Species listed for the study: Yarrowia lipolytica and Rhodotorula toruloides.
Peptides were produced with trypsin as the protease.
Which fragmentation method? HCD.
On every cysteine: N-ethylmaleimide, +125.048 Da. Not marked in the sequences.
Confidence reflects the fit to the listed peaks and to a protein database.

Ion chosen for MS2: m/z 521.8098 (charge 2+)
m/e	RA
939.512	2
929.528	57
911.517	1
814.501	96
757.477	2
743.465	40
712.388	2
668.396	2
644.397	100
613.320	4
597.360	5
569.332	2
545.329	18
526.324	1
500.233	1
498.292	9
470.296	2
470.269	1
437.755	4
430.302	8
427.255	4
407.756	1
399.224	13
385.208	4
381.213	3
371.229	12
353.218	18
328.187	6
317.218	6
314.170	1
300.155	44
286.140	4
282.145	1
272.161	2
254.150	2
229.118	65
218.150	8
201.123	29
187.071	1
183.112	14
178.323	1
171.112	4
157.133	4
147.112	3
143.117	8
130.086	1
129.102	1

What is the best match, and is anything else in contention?
#1 LDAVVDLVAK, probability 99%

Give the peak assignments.
ion	m/z
y1-H2O	129.102
y1-NH3	130.086
int(AV-CO)	143.117
y1	147.112
int(AV)	171.112
int(DA)	187.071
a2	201.123
y2	218.150
b2	229.118
a3	272.161
b3-H2O	282.145
int(DAV)	286.140
b3	300.155
int(VVD)	314.170
y3	317.218
int(VDL)	328.187
a4	371.229
b4-H2O	381.213
int(DAVV)	385.208
b4	399.224
y8^2	407.756
int(VVDL)	427.255
y4	430.302
a5	470.296
b5	498.292
y5	545.329
b6	613.320
y6	644.397
y7	743.465
y8	814.501
y9-H2O	911.517
y9	929.528

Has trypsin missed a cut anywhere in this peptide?
There are none.